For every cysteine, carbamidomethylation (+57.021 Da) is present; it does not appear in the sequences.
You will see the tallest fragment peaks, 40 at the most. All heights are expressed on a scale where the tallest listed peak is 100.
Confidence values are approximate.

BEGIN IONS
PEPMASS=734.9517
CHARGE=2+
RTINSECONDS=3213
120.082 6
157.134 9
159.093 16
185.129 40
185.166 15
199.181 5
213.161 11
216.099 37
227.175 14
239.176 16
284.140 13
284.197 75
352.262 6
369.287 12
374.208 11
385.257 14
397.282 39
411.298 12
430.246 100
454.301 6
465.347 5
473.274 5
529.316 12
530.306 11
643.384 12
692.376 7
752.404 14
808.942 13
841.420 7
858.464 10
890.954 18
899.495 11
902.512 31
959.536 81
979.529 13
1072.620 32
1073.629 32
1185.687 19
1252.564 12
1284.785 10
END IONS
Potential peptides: {"IAVLLGPIYVPWK": "99%"}
Chemical formula: C75H117N15O15 | Calculated mass: 1467.8854 Da | Error: +2.4 ppm | Explained intensity: 70% | Bond coverage: 8 of 12 | Source protein: Signal-regulatory protein gamma (SIRPG, Q9P1W8)
Fragment annotation: y3 at 430.246 | y4 at 529.316 | y5 at 692.376 | y7 at 902.512 | y8 at 959.536 | y9 at 1072.620 | y11 at 1284.785 | b2 at 185.129 | b3 at 284.197 | b4 at 397.282 | a2 at 157.134 | a4 at 369.287 | internal VL-CO at 185.166 | internal LL-CO at 199.181 | internal VL at 213.161 | internal LL at 227.175 | internal PW at 284.140 | internal PIY at 374.208 | internal PIYV at 473.274 | immonium W at 159.093 | y9 13C at 1073.629

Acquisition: Sample source (organism): Homo sapiens. Method used for fragmentation: HCD.